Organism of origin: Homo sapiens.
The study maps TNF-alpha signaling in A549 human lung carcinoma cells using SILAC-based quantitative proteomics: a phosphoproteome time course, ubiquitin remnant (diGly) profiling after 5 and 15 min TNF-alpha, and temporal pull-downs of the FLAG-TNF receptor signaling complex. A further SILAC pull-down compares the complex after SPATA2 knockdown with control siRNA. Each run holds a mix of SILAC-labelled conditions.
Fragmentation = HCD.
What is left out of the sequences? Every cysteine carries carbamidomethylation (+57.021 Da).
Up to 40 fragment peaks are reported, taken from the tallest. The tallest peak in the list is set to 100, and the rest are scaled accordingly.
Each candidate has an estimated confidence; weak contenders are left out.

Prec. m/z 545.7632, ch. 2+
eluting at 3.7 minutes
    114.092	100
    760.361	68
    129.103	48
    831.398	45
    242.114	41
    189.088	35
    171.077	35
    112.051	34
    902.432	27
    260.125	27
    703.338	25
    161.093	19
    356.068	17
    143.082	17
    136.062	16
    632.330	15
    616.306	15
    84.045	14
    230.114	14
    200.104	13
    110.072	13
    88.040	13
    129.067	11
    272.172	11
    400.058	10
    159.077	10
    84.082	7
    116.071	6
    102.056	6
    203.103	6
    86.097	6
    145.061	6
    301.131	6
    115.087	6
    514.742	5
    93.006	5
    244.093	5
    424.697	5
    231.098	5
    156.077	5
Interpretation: TSAAGSSEQPR (99%)
Intensity explained: 58%; Source protein: E3 ubiquitin-protein ligase HUWE1 (HUWE1, Q7Z6Z7); Precursor neutral mass: 1089.512 Da; Stretches of unproven order: T1-S2, S7-Q9, P10-R11
Peaks accounted for:
mz,ion
84.045,E-H2O immonium
102.056,E immonium
115.087,AA-CO internal
129.067,AG internal
143.082,AA internal
145.061,GS internal
159.077,SA internal
161.093,a2+
171.077,b2-H2O+
189.088,b2+
200.104,AAG internal
230.114,SAA internal
242.114,b3-H2O+
260.125,b3+
272.172,y2+
616.306,y5+
703.338,y6+
760.361,y7+
831.398,y8+
902.432,y9+